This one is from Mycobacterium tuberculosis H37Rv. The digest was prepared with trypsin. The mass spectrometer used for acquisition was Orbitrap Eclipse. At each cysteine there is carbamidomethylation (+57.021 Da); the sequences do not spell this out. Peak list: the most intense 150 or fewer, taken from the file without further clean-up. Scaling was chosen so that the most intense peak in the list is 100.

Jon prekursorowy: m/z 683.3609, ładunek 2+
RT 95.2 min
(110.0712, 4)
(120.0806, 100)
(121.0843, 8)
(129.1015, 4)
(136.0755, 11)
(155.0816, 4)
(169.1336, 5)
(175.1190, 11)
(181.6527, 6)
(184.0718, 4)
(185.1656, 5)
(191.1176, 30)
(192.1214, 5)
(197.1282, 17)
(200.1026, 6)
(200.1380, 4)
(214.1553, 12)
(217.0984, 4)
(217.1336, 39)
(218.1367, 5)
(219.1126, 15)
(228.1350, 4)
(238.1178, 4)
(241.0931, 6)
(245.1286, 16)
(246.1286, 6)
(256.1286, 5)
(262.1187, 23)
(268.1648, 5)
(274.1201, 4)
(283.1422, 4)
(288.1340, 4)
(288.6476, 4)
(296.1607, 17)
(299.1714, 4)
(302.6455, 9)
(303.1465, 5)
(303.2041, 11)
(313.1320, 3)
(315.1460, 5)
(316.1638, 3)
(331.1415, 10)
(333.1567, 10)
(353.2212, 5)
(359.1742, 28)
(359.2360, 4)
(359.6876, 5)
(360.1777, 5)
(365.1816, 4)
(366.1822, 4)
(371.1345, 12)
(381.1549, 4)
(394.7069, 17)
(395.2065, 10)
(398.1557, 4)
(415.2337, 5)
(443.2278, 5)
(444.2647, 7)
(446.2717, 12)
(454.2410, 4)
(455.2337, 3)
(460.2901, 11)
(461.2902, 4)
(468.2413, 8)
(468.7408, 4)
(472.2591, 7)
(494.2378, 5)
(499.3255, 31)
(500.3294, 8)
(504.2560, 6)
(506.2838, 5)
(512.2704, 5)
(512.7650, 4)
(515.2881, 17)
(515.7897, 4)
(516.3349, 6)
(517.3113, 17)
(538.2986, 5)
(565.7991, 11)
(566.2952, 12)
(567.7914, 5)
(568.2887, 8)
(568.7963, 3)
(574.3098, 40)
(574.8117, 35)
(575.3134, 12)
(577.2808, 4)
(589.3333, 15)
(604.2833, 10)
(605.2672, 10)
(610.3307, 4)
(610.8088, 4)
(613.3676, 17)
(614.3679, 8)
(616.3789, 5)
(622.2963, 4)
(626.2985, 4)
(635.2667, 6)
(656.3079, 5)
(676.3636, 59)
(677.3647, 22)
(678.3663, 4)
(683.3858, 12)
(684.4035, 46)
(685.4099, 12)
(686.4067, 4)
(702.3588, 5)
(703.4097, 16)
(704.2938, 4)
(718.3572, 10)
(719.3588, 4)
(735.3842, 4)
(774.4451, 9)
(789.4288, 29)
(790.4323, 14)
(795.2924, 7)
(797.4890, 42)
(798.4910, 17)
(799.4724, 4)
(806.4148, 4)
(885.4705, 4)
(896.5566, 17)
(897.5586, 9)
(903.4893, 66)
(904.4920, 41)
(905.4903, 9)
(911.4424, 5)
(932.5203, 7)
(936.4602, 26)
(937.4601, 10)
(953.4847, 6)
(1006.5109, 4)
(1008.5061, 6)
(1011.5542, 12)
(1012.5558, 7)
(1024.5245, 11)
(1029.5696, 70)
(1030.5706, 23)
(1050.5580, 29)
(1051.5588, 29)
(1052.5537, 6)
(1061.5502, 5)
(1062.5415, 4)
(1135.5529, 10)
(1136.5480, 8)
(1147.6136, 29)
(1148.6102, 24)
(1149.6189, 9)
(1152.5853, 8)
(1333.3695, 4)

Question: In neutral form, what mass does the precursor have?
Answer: Mass (neutral) 1364.707 Da, computed as (m/z − 1.00728) × 2.

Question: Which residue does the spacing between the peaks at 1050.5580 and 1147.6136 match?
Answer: The peaks are 97.0556 apart, matching proline (P) with residue mass 97.0528.

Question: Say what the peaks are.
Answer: {"175.1190": "y1 +R", "359.2360": "y3 +AI", "460.2901": "y4 +T", "589.3333": "y5 +E", "676.3636": "y6 +S", "903.4893": "y8 +NL", "1050.5580": "y9 +F", "1147.6136": "y10 +P", "574.3098": "y10++", "219.1126": "b2 +FA", "316.1638": "b3 +P", "577.2808": "b5 +FN", "885.4705": "y8-H2O", "565.7991": "y10-NH3++", "191.1176": "a2", "359.1742": "int. PFN", "472.2591": "int. PFNL", "120.0806": "imm F", "121.0843": "imm F 13C", "192.1214": "a2 13C", "360.1777": "int. PFN 13C", "461.2902": "y4 13C", "574.8117": "y10++ 13C", "575.3134": "y10++ 13C2", "677.3647": "y6 13C", "678.3663": "y6 13C2", "904.4920": "y8 13C", "905.4903": "y8 13C2", "1051.5588": "y9 13C", "1052.5537": "y9 13C2", "1148.6102": "y10 13C", "1149.6189": "y10 13C2"}

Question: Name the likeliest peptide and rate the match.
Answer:
#1 FAPFNLSETAIR - almost certain

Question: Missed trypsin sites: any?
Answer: None present.